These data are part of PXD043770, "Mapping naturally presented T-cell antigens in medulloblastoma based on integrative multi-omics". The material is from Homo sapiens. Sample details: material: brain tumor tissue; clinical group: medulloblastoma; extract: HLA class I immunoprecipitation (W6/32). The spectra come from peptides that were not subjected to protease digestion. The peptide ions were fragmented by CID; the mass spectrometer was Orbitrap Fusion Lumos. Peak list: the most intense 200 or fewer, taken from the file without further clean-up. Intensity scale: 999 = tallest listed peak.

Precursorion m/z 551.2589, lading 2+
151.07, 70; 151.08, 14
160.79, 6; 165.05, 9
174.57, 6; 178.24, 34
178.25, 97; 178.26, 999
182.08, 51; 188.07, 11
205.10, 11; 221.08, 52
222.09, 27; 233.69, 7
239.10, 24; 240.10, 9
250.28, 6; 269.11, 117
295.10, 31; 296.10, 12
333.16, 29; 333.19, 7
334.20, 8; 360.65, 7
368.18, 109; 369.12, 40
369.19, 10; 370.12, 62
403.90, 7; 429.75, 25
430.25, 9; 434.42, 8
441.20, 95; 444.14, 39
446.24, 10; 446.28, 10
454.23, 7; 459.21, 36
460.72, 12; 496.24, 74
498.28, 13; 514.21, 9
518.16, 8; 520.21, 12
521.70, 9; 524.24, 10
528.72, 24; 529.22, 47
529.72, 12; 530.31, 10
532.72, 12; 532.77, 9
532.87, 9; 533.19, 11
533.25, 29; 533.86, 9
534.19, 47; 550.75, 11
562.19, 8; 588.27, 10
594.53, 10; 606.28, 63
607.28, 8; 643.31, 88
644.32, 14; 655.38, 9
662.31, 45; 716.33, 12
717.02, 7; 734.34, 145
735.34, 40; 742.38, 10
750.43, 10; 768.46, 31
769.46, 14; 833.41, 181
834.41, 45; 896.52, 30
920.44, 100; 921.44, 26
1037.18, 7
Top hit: EETVFQVSY
Assignment confidence: near certain, 99%
Also possible: none in contention
Mods: none; Theoretical neutral mass: 1100.5026 Da; Error: +0.6 ppm; Protein: Meiosis regulator and mRNA stability factor 1 (MARF1, Q9Y4F3); Measured neutral mass: 1100.503 Da
Fragment assignments:
  833.41 b7
  734.34 b6
  269.11 y2
  368.18 y3
  920.44 b8
  441.20 b4-H2O
  643.31 y5
  496.24 y4
  606.28 b5
  182.08 y1
  834.41 b7 isotope
  735.34 b6 isotope
  459.21 b4
  921.44 b8 isotope
  644.32 y5 isotope
  716.33 b6-H2O
  588.27 b5-H2O
  369.19 y3 isotope
  742.38 y6
  607.28 b5 isotope